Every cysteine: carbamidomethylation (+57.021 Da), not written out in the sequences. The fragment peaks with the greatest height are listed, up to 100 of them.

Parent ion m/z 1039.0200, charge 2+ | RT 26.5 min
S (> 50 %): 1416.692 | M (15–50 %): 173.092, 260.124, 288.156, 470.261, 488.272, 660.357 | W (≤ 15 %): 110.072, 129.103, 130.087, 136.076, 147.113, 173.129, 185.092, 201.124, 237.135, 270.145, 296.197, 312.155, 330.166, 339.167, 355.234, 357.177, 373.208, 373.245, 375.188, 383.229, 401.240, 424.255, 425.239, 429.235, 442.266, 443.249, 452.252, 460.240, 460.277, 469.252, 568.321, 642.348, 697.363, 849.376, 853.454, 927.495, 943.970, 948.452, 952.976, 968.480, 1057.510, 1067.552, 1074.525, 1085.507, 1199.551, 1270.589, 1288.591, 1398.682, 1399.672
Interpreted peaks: 147.113 = y1 +K | 469.252 = y4 +HNA | 568.321 = y5 +V | 697.363 = y6 +E | 853.454 = y8 +GV | 968.480 = y9 +D | 1067.552 = y10 +V | 1416.692 = y12 +WY | 129.103 = y1-H2O | 130.087 = y1-NH3 | 201.124 = y2-NH3 | 1398.682 = y12-H2O | 1399.672 = y12-NH3 | 110.072 = imm(H) | 136.076 = imm(Y)
First choice: (+43.01)-EVKFNWYVDGVEVHNAK
ID confidence: 99%
Competing matches: none
Calculated monoisotopic mass: 2076.0065 Da
Neutral mass: 2076.025 Da

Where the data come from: The sample comes from Homo sapiens. Recorded for this sample: material: blood plasma; clinical group: obesity; extract: undepleted plasma digest. Precursors were fragmented using HCD.